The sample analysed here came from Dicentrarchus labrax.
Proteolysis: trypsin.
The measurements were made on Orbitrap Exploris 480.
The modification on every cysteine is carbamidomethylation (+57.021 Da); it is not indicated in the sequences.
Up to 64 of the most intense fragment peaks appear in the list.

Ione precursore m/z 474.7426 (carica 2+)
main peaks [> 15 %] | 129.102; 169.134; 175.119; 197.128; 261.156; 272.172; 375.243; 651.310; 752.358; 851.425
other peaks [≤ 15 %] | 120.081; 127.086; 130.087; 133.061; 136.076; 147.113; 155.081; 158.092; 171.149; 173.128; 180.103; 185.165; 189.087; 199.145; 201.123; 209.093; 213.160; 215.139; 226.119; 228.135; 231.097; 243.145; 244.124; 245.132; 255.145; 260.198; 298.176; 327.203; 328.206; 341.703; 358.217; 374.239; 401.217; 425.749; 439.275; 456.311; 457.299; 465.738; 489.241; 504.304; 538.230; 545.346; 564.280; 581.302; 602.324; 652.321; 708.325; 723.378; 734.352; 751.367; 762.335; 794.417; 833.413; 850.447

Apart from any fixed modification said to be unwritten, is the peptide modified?
No, none to report.

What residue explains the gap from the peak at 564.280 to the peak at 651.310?
Subtraction gives 87.030, which matches the residue mass of serine (S) (87.032).

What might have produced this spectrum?
PVTSYEPR, 99%

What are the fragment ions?
136.08 -> imm Y; 158.09 -> y(1)-NH3; 169.13 -> a(2); 173.13 -> VT-CO internal; 175.12 -> y(1); 189.09 -> TS internal; 197.13 -> b(2); 201.12 -> VT internal; 255.15 -> y(2)-NH3; 272.17 -> y(2); 298.18 -> b(3); 401.22 -> y(3); 465.74 -> precursor-H2O^2; 564.28 -> y(4); 651.31 -> y(5); 734.35 -> y(6)-H2O; 752.36 -> y(6); 833.41 -> y(7)-H2O; 851.43 -> y(7)

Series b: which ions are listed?
b2 and b3.

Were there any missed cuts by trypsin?
It has none.